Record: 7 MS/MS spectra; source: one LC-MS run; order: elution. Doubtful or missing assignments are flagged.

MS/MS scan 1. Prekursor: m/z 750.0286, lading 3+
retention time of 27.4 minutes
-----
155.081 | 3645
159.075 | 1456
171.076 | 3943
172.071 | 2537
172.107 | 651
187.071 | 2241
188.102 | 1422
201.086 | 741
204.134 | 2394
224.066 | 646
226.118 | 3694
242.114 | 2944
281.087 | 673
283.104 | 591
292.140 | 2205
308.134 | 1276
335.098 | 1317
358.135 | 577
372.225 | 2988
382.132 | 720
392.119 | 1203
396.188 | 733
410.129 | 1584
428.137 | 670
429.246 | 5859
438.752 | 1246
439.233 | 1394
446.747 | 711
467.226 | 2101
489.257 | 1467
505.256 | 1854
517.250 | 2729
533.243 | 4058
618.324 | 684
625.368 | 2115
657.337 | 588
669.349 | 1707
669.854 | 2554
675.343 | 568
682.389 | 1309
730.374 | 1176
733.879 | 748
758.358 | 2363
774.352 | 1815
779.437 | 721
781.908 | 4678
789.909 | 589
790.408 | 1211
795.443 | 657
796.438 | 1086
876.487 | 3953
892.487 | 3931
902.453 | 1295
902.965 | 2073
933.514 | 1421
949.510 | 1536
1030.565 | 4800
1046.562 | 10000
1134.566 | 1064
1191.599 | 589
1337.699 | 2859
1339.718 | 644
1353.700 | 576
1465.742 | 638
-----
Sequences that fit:
  GENGSP(ox)GAPGAPGHPGPP(ox)GPVGPAGK (less likely, 25%)
  GENGSP(ox)GAPGAPGHP(ox)GPPGPVGPAGK (less likely, 20%)
  GENGSP(ox)GAPGAP(ox)GHPGPPGPVGPAGK (less likely, 20%)
Annotated peaks, assuming the first:
-----
155.081 | 3645 "none"
159.075 | 1456 "a2"
171.076 | 3943 "none"
172.071 | 2537 "none"
172.107 | 651 "none"
187.071 | 2241 "b2"
188.102 | 1422 "none"
201.086 | 741 "none"
204.134 | 2394 "y2"
224.066 | 646 "none"
226.118 | 3694 "int GAP"
242.114 | 2944 "int P(ox)GA"
281.087 | 673 "none"
283.104 | 591 "b3-H2O"
292.140 | 2205 "int PGH"
308.134 | 1276 "none"
335.098 | 1317 "none"
358.135 | 577 "b4"
372.225 | 2988 "y4"
382.132 | 720 "none"
392.119 | 1203 "none"
396.188 | 733 "int P(ox)GAPG"
410.129 | 1584 "none"
428.137 | 670 "b5-NH3"
429.246 | 5859 "y5"
438.752 | 1246 "none"
439.233 | 1394 "none"
446.747 | 711 "y10^2"
467.226 | 2101 "int P(ox)GAPGA"
489.257 | 1467 "none"
505.256 | 1854 "none"
517.250 | 2729 "int PGAPGH"
533.243 | 4058 "none"
618.324 | 684 "none"
625.368 | 2115 "y7"
657.337 | 588 "none"
669.349 | 1707 "y15^2"
669.854 | 2554 "y15^2 M+1"
675.343 | 568 "none"
682.389 | 1309 "y8"
730.374 | 1176 "none"
733.879 | 748 "none"
758.358 | 2363 "none"
774.352 | 1815 "none"
779.437 | 721 "none"
781.908 | 4678 "y18^2"
789.909 | 589 "none"
790.408 | 1211 "none"
795.443 | 657 "y9"
796.438 | 1086 "none"
876.487 | 3953 "none"
892.487 | 3931 "y10"
902.453 | 1295 "y21^2"
902.965 | 2073 "none"
933.514 | 1421 "none"
949.510 | 1536 "y11"
1030.565 | 4800 "none"
1046.562 | 10000 "y12"
1134.566 | 1064 "none"
1191.599 | 589 "none"
1337.699 | 2859 "y15"
1339.718 | 644 "none"
1353.700 | 576 "none"
1465.742 | 638 "y17"
-----

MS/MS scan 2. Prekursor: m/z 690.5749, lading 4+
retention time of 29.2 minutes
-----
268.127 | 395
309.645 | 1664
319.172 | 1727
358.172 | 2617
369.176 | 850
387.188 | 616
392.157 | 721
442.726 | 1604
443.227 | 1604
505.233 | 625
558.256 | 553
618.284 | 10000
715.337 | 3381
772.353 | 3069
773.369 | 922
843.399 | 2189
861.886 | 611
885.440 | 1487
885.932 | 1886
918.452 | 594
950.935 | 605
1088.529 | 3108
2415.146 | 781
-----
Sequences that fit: no confident match

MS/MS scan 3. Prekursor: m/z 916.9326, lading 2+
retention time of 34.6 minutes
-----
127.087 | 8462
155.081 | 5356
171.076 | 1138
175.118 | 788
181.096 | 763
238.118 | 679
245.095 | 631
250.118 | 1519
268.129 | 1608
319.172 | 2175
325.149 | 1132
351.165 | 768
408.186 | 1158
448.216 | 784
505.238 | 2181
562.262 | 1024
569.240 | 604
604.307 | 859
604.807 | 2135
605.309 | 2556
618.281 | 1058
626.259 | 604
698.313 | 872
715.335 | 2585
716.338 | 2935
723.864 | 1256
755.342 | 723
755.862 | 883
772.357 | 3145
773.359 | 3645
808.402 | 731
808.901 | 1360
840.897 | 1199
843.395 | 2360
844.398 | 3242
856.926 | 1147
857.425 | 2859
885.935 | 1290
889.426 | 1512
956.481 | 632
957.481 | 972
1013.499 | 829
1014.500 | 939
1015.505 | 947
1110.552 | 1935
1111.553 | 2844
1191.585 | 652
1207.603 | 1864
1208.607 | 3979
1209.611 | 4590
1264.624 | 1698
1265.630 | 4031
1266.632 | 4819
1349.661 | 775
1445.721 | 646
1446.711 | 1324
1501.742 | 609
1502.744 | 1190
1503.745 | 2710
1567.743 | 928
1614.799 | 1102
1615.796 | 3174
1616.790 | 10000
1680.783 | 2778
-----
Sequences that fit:
  GPP(ox)GPM(ox)GPPGLAGPP(ox)GESGR (about even, 60%)
  GPP(ox)GP(ox)MGPPGLAGPP(ox)GESGR (less likely, 10%)
Annotated peaks, assuming the first:
-----
127.087 | 8462 "a2"
155.081 | 5356 "b2"
171.076 | 1138 "none"
175.118 | 788 "y1"
181.096 | 763 "none"
238.118 | 679 "none"
245.095 | 631 "none"
250.118 | 1519 "b3-H2O"
268.129 | 1608 "b3"
319.172 | 2175 "y3"
325.149 | 1132 "b4"
351.165 | 768 "none"
408.186 | 1158 "none"
448.216 | 784 "y4"
505.238 | 2181 "y5"
562.262 | 1024 "b7-CH4SO"
569.240 | 604 "b6"
604.307 | 859 "y13^2"
604.807 | 2135 "none"
605.309 | 2556 "none"
618.281 | 1058 "y6"
626.259 | 604 "b7"
698.313 | 872 "y7-NH3"
715.335 | 2585 "y7"
716.338 | 2935 "none"
723.864 | 1256 "none"
755.342 | 723 "none"
755.862 | 883 "none"
772.357 | 3145 "y8"
773.359 | 3645 "none"
808.402 | 731 "none"
808.901 | 1360 "none"
840.897 | 1199 "none"
843.395 | 2360 "y9"
844.398 | 3242 "none"
856.926 | 1147 "none"
857.425 | 2859 "none"
885.935 | 1290 "none"
889.426 | 1512 "none"
956.481 | 632 "y10"
957.481 | 972 "none"
1013.499 | 829 "y11"
1014.500 | 939 "y11 M+1"
1015.505 | 947 "y11 M+2"
1110.552 | 1935 "y12"
1111.553 | 2844 "none"
1191.585 | 652 "none"
1207.603 | 1864 "y13"
1208.607 | 3979 "none"
1209.611 | 4590 "none"
1264.624 | 1698 "y14"
1265.630 | 4031 "none"
1266.632 | 4819 "none"
1349.661 | 775 "none"
1445.721 | 646 "none"
1446.711 | 1324 "none"
1501.742 | 609 "y17-CH4SO"
1502.744 | 1190 "none"
1503.745 | 2710 "none"
1567.743 | 928 "none"
1614.799 | 1102 "none"
1615.796 | 3174 "none"
1616.790 | 10000 "none"
1680.783 | 2778 "none"
-----

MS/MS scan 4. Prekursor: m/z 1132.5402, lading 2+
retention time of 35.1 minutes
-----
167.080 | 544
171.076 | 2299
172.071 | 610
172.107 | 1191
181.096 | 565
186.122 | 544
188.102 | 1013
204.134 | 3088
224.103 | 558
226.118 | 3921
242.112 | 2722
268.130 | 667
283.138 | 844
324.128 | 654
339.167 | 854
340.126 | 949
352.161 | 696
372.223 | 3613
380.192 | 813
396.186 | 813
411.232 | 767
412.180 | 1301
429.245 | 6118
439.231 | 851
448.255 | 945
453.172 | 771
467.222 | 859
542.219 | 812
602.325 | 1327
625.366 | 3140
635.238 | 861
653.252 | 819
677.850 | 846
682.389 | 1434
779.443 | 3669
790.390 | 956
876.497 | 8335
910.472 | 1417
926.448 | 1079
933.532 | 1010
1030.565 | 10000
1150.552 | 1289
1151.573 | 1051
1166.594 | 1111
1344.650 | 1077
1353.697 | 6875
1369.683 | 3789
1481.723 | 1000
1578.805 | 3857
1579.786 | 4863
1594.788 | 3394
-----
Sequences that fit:
  GENGSPGAP(ox)GAP(ox)GH(ox)PGPPGPVGPAGK (less likely, 25%)
  GENGSPGAP(ox)GAP(ox)GHP(ox)GPPGPVGPAGK (less likely, 20%)
  GENGSP(ox)GAP(ox)GAP(ox)GHPGPPGPVGPAGK (less likely, 15%)
  GENGSP(ox)GAPGAP(ox)GH(ox)PGPPGPVGPAGK (less likely, 5%)
Annotated peaks, assuming the first:
-----
167.080 | 544 "none"
171.076 | 2299 "int P(ox)G"
172.071 | 610 "int NG"
172.107 | 1191 "none"
181.096 | 565 "none"
186.122 | 544 "y2-H2O"
188.102 | 1013 "none"
204.134 | 3088 "y2"
224.103 | 558 "int GSP-H2O"
226.118 | 3921 "int PGA"
242.112 | 2722 "int GSP"
268.130 | 667 "none"
283.138 | 844 "int GPAG"
324.128 | 654 "int P(ox)GH(ox)"
339.167 | 854 "int PGAP(ox)"
340.126 | 949 "b4-H2O"
352.161 | 696 "none"
372.223 | 3613 "y4"
380.192 | 813 "none"
396.186 | 813 "int PGAP(ox)G"
411.232 | 767 "none"
412.180 | 1301 "int P(ox)GAP(ox)G"
429.245 | 6118 "y5"
439.231 | 851 "none"
448.255 | 945 "int PPGPV"
453.172 | 771 "none"
467.222 | 859 "int PGAP(ox)GA"
542.219 | 812 "b6"
602.325 | 1327 "none"
625.366 | 3140 "y7"
635.238 | 861 "none"
653.252 | 819 "b8-NH3"
677.850 | 846 "none"
682.389 | 1434 "y8"
779.443 | 3669 "y9"
790.390 | 956 "none"
876.497 | 8335 "y10"
910.472 | 1417 "y21^2"
926.448 | 1079 "none"
933.532 | 1010 "y11"
1030.565 | 10000 "y12"
1150.552 | 1289 "none"
1151.573 | 1051 "none"
1166.594 | 1111 "y13-NH3"
1344.650 | 1077 "none"
1353.697 | 6875 "y15"
1369.683 | 3789 "none"
1481.723 | 1000 "y17"
1578.805 | 3857 "none"
1579.786 | 4863 "none"
1594.788 | 3394 "y18"
-----

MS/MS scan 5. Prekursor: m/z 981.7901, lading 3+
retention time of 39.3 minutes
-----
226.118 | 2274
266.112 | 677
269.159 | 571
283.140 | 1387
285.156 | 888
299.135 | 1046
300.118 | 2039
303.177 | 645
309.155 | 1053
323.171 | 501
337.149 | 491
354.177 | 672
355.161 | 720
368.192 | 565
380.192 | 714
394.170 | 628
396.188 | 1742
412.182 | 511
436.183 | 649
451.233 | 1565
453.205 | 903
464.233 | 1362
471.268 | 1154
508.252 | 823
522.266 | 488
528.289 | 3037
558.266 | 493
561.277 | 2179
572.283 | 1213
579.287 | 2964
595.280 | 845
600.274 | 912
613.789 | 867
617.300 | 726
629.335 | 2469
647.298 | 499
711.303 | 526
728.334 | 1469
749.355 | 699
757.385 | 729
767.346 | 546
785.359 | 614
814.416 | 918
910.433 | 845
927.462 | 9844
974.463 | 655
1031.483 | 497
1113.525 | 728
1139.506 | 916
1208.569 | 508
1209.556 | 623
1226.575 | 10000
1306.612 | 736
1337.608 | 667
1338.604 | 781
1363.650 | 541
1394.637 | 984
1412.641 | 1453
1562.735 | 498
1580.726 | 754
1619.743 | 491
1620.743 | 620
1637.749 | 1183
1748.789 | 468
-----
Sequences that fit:
  GPPGAAGAP(ox)GPQGFQGPAGEP(ox)GEP(ox)GQTGPAGAR (more likely than not, 70%)
Annotated peaks:
-----
226.118 | 2274 "int PQ"
266.112 | 677 "none"
269.159 | 571 "none"
283.140 | 1387 "int GPQ"
285.156 | 888 "none"
299.135 | 1046 "int P(ox)GQ"
300.118 | 2039 "int GEP(ox)"
303.177 | 645 "y3"
309.155 | 1053 "b4"
323.171 | 501 "int PPGA"
337.149 | 491 "none"
354.177 | 672 "int QGPA"
355.161 | 720 "int PAGE"
368.192 | 565 "none"
380.192 | 714 "b5"
394.170 | 628 "none"
396.188 | 1742 "int P(ox)GPQ"
412.182 | 511 "none"
436.183 | 649 "none"
451.233 | 1565 "b6"
453.205 | 903 "int P(ox)GPQG"
464.233 | 1362 "y10^2"
471.268 | 1154 "y5"
508.252 | 823 "b7"
522.266 | 488 "none"
528.289 | 3037 "y6"
558.266 | 493 "int PQGFQ"
561.277 | 2179 "b8-H2O"
572.283 | 1213 "none"
579.287 | 2964 "b8"
595.280 | 845 "none"
600.274 | 912 "int P(ox)GPQGF"
613.789 | 867 "y13^2"
617.300 | 726 "none"
629.335 | 2469 "y7"
647.298 | 499 "none"
711.303 | 526 "none"
728.334 | 1469 "none"
749.355 | 699 "b10"
757.385 | 729 "y8"
767.346 | 546 "none"
785.359 | 614 "none"
814.416 | 918 "y9"
910.433 | 845 "y10-NH3"
927.462 | 9844 "y10"
974.463 | 655 "b12"
1031.483 | 497 "b13"
1113.525 | 728 "y12"
1139.506 | 916 "none"
1208.569 | 508 "y13-H2O"
1209.556 | 623 "y13-NH3"
1226.575 | 10000 "y13"
1306.612 | 736 "b15"
1337.608 | 667 "y14-H2O"
1338.604 | 781 "y14-NH3"
1363.650 | 541 "b16"
1394.637 | 984 "y15-H2O"
1412.641 | 1453 "y15"
1562.735 | 498 "none"
1580.726 | 754 "y17"
1619.743 | 491 "y18-H2O"
1620.743 | 620 "y18-H2O M+1"
1637.749 | 1183 "y18"
1748.789 | 468 "y19-NH3"
-----

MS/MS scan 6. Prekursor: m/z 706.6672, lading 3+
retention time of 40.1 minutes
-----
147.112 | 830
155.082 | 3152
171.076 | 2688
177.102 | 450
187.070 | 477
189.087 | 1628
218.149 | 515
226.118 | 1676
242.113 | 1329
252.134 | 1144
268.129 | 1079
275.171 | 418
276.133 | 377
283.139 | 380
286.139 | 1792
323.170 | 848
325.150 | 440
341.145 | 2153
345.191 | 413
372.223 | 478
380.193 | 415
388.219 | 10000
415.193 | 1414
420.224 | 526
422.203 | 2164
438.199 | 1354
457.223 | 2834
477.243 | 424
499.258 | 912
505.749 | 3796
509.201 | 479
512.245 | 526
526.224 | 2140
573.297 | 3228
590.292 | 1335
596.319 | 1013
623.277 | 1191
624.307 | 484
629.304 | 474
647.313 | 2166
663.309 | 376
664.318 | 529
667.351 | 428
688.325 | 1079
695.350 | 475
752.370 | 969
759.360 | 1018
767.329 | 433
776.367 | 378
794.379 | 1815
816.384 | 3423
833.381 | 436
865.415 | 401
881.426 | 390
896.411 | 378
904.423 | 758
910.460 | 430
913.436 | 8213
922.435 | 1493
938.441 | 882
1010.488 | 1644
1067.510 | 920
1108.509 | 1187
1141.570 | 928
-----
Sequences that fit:
  GEPGPP(ox)GPAGFAGPPGADGQP(ox)GAK (more likely than not, 65%)
  GEPGPPGP(ox)AGFAGPPGADGQP(ox)GAK (less likely, 5%)
Annotated peaks, assuming the first:
-----
147.112 | 830 "y1"
155.082 | 3152 "int PG"
171.076 | 2688 "int P(ox)G"
177.102 | 450 "none"
187.070 | 477 "b2"
189.087 | 1628 "none"
218.149 | 515 "y2"
226.118 | 1676 "int GPA"
242.113 | 1329 "int QP(ox)"
252.134 | 1144 "int PGP"
268.129 | 1079 "int GPP(ox)"
275.171 | 418 "y3"
276.133 | 377 "int AGF"
283.139 | 380 "int GPAG"
286.139 | 1792 "none"
323.170 | 848 "int AGPP"
325.150 | 440 "int GPP(ox)G"
341.145 | 2153 "b4"
345.191 | 413 "none"
372.223 | 478 "none"
380.193 | 415 "none"
388.219 | 10000 "y4"
415.193 | 1414 "none"
420.224 | 526 "none"
422.203 | 2164 "int PGPP(ox)G"
438.199 | 1354 "b5"
457.223 | 2834 "y10^2"
477.243 | 424 "none"
499.258 | 912 "none"
505.749 | 3796 "y11^2"
509.201 | 479 "none"
512.245 | 526 "none"
526.224 | 2140 "int PGADGQ"
573.297 | 3228 "y6"
590.292 | 1335 "none"
596.319 | 1013 "none"
623.277 | 1191 "none"
624.307 | 484 "none"
629.304 | 474 "none"
647.313 | 2166 "none"
663.309 | 376 "y15-NH3^2"
664.318 | 529 "none"
667.351 | 428 "none"
688.325 | 1079 "y7"
695.350 | 475 "none"
752.370 | 969 "none"
759.360 | 1018 "y8"
767.329 | 433 "none"
776.367 | 378 "none"
794.379 | 1815 "none"
816.384 | 3423 "y9"
833.381 | 436 "b10"
865.415 | 401 "none"
881.426 | 390 "none"
896.411 | 378 "y10-NH3"
904.423 | 758 "none"
910.460 | 430 "none"
913.436 | 8213 "y10"
922.435 | 1493 "none"
938.441 | 882 "none"
1010.488 | 1644 "y11"
1067.510 | 920 "y12"
1108.509 | 1187 "b13"
1141.570 | 928 "none"
-----

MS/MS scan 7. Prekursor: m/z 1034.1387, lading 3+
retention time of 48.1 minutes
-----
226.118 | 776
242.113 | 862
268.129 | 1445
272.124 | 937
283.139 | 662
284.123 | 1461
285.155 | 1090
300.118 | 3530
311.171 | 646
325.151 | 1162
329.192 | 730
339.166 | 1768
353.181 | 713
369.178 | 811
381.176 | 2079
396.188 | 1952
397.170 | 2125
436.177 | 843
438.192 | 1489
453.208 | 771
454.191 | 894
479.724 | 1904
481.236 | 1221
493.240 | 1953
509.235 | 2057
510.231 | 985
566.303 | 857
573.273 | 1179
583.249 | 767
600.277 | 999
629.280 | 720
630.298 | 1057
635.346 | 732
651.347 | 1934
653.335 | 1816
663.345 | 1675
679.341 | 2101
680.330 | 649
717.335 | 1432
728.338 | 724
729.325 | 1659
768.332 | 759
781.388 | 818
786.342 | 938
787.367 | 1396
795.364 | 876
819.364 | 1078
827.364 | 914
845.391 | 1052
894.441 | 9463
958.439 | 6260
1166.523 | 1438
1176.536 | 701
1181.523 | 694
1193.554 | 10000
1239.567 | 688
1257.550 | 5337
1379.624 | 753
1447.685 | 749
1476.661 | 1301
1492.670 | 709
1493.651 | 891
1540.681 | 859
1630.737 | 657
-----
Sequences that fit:
  GLP(ox)GPPGAP(ox)GPQGFQGP(ox)PGEP(ox)GEP(ox)GASGP(ox)MGPR (less likely, 15%)
  GLP(ox)GPP(ox)GAPGPQGFQGP(ox)PGEP(ox)GEP(ox)GASGP(ox)MGPR (less likely, 10%)
Annotated peaks, assuming the first:
-----
226.118 | 776 "int PGA"
242.113 | 862 "int GAP(ox)"
268.129 | 1445 "int P(ox)GP"
272.124 | 937 "none"
283.139 | 662 "int GPQ"
284.123 | 1461 "int PGE"
285.155 | 1090 "none"
300.118 | 3530 "int GEP(ox)"
311.171 | 646 "none"
325.151 | 1162 "int GP(ox)PG"
329.192 | 730 "y3"
339.166 | 1768 "int PGAP(ox)"
353.181 | 713 "none"
369.178 | 811 "none"
381.176 | 2079 "none"
396.188 | 1952 "int P(ox)GPQ"
397.170 | 2125 "int P(ox)PGE"
436.177 | 843 "none"
438.192 | 1489 "none"
453.208 | 771 "int P(ox)GPQG"
454.191 | 894 "int PGEP(ox)G"
479.724 | 1904 "y10^2"
481.236 | 1221 "none"
493.240 | 1953 "int P(ox)GPPGA"
509.235 | 2057 "none"
510.231 | 985 "none"
566.303 | 857 "none"
573.273 | 1179 "none"
583.249 | 767 "none"
600.277 | 999 "int P(ox)GPQGF"
629.280 | 720 "y13^2"
630.298 | 1057 "y6"
635.346 | 732 "a8"
651.347 | 1934 "none"
653.335 | 1816 "none"
663.345 | 1675 "b8"
679.341 | 2101 "none"
680.330 | 649 "none"
717.335 | 1432 "y7"
728.338 | 724 "none"
729.325 | 1659 "none"
768.332 | 759 "none"
781.388 | 818 "none"
786.342 | 938 "none"
787.367 | 1396 "none"
795.364 | 876 "none"
819.364 | 1078 "none"
827.364 | 914 "y17^2"
845.391 | 1052 "y9"
894.441 | 9463 "none"
958.439 | 6260 "y10"
1166.523 | 1438 "none"
1176.536 | 701 "none"
1181.523 | 694 "none"
1193.554 | 10000 "none"
1239.567 | 688 "none"
1257.550 | 5337 "y13"
1379.624 | 753 "none"
1447.685 | 749 "b16"
1476.661 | 1301 "none"
1492.670 | 709 "none"
1493.651 | 891 "none"
1540.681 | 859 "y16"
1630.737 | 657 "none"
-----

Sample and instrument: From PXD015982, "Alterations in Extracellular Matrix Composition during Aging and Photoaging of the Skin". Sample source (organism): Homo sapiens. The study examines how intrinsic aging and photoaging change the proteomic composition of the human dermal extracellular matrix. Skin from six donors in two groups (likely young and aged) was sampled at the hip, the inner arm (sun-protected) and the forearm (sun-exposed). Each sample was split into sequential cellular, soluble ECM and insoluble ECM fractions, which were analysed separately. Cryo-milled skin was extracted step-wise into a cellular fraction (NaCl/CHAPS), a soluble ECM fraction (chaotrope) and an insoluble ECM fraction (CNBr digest). Each fraction was digested by FASP with trypsin and analysed by nanoLC C18 120-min gradient on an LTQ Orbitrap Velos with top-20 CID. Sample details: material: skin, forearm (sun-exposed); extract: insoluble ECM fraction (CNBr digest). Protease for the digest: trypsin. The peptides were measured on LTQ Orbitrap Velos.